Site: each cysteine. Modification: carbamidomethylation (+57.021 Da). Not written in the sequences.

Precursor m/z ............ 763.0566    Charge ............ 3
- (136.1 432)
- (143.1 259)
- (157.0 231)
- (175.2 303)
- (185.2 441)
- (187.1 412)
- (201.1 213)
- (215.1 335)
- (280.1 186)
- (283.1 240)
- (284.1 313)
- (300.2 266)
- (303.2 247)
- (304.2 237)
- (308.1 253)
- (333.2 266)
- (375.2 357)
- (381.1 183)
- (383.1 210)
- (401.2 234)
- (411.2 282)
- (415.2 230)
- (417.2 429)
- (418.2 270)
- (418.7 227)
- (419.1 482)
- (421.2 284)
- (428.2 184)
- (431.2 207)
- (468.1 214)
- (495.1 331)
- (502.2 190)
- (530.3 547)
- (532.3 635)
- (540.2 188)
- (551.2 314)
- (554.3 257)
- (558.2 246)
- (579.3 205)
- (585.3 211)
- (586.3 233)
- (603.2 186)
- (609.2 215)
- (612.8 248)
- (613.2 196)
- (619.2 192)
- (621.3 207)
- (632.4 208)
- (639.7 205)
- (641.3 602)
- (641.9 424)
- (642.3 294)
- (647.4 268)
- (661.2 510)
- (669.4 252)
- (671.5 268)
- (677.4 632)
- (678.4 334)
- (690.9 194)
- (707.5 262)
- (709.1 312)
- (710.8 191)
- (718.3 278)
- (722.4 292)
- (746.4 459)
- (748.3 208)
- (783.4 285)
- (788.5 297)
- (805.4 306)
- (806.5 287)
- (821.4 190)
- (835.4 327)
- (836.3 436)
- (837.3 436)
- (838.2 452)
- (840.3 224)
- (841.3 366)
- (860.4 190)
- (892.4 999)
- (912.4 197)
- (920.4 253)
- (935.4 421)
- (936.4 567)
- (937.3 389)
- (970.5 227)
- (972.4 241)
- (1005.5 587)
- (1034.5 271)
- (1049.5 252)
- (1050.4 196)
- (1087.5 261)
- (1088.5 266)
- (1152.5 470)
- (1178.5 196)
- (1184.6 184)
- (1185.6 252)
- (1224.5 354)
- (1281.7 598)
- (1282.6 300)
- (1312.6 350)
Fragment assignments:
y4	532.3
y6	746.4
b2	185.2
immonium Y	136.1
y14(2+)	841.3
y10	1224.5
b8	835.4
y1	175.2
b7	722.4
y13(2+)	783.4
y5	647.4
y9 or y19(2+)	1087.5
y16(2+)	920.4
y11(2+)	669.4
y10(2+)	612.8
y8	972.4
a2 or y1-H2O	157.0
y17(2+)	970.5
b4-H2O	431.2
b15(2+)	821.4
Candidates:
1) IAYTTGDLDIHDIIVDKNDR (confidence 99%)
Elemental formula: C99H159N27O35 | Theoretical neutral mass: 2286.1492 Da | Precursor error: -0.5 ppm | Explained intensity: 20% | From protein: Conserved hypothetical protein CHP03032 domain-containing protein (Tery_0317, Q119N2) | Residues: 108-127 | Organism: Trichodesmium erythraeum | Measured neutral mass: 2286.148 Da

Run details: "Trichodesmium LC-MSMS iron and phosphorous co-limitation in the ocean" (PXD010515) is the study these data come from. Species sampled: Trichodesmium erythraeum IMS101. The sample: strain: IMS101. The peptides result from digestion with trypsin. These spectra were measured on Orbitrap Fusion. Expect fragment mass errors of up to 0.5 m/z.